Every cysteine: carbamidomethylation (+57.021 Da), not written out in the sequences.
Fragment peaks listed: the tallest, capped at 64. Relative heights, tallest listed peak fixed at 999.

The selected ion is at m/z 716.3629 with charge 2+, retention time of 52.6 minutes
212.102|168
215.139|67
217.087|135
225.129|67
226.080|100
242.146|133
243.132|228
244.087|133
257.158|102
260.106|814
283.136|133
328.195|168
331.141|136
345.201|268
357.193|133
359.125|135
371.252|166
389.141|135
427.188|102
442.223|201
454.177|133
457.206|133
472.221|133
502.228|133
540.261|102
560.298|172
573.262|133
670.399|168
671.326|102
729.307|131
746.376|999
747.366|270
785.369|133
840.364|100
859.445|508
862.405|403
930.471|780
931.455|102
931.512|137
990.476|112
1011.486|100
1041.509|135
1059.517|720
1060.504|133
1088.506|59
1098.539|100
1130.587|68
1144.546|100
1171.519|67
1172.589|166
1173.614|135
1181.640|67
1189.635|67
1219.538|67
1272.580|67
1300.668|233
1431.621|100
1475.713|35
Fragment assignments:
mz,ion
215.139,IE-CO internal
242.146,LQ internal
243.132,IE internal
257.158,y2-H2O
260.106,b3
502.228,b5
560.298,y5
573.262,b6
671.326,y6-H2O
746.376,y7
859.445,y8
930.471,y9
1041.509,y10-H2O
1059.517,y10
1172.589,y11
1300.668,y13
Top hit: MGAIEALGEGDLQK
Confidence in the match: confident
PTMs: none | Elemental formula: C60H102N16O22S | Precursor mass error: +2.6 ppm | Bond coverage: 7 of 13 | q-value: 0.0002 | Stretches of unproven order: G2-A3, G8-E9, G10-K14

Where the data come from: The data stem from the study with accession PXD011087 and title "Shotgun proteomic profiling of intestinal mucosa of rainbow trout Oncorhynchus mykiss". The origin of the sample is Oncorhynchus mykiss. Conditions of this sample: material: posterior intestinal mucosa; treatment: Yersinia ruckeri biotype 1 (CSF007-82) bath exposure; time: 3 days post exposure; extract: FASP tryptic digest. The proteins were cleaved with trypsin. Measured on TripleTOF 5600.